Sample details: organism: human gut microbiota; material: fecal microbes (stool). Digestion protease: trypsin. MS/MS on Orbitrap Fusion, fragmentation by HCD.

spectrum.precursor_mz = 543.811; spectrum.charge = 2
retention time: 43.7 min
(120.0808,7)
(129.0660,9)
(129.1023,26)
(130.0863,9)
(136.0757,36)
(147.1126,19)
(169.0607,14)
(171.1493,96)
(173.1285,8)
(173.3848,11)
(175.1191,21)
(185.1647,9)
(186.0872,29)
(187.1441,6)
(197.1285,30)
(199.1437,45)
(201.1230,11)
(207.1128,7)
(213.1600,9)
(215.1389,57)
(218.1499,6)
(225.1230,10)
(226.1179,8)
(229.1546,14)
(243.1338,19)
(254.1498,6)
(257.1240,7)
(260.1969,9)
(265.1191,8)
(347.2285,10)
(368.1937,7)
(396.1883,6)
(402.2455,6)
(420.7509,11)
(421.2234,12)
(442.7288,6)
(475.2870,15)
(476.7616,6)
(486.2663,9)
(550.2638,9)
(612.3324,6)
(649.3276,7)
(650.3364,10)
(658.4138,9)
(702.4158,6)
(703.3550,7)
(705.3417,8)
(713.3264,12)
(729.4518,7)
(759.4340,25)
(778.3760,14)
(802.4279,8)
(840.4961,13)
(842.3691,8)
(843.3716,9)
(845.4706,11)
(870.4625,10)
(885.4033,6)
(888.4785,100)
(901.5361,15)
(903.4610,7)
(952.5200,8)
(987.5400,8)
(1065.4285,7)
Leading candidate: VVEGNIQSLK [99%]
Chemical formula: C47H83N13O16 | Bond coverage: 8 of 9
Ion assignments:
y1 147.1126
y2 260.1969
y3 347.2285
y4 475.2870
y6 702.4158
y7 759.4340
y8 888.4785
y9 987.5400
b2 199.1437
b6 612.3324
y1-H2O 129.1023
y1-NH3 130.0863
y8-H2O 870.4625
a2 171.1493